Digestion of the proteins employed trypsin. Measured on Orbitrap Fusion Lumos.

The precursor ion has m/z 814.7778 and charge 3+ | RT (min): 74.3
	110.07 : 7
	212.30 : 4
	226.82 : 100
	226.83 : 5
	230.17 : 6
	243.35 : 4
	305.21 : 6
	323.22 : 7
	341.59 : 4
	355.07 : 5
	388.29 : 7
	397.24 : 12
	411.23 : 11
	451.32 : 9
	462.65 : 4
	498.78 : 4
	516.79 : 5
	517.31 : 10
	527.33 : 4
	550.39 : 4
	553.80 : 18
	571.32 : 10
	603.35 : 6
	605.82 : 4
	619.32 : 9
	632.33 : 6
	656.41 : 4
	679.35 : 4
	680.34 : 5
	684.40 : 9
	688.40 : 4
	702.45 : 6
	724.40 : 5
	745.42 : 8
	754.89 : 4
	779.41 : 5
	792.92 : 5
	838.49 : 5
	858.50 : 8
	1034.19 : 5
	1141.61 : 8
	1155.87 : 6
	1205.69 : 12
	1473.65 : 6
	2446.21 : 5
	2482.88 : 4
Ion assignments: 517.31 [y5], 632.33 [y6], 745.42 [y7], 858.50 [y8], 1205.69 [y11], 603.35 [y11++], 754.89 [y14++], 571.32 [b2], 684.40 [b3], 411.23 [b4++], 553.80 [b7++], 619.32 [b8++], 724.40 [b10++], 792.92 [b11++], 656.41 [a3], 110.07 [Imm-H], 305.21 [whole tag]
Interpretation: [+304.2071]-EHIHIDGMPLHIIDTAGLR
Assignment confidence: almost certain, 99%
Modified residues: a TMTpro tag on the N-terminus; Error: -2.4 ppm; Share of listed intensity explained: 36%; Bonds covered: 11 of 18; Precursor neutral mass: 2441.312 Da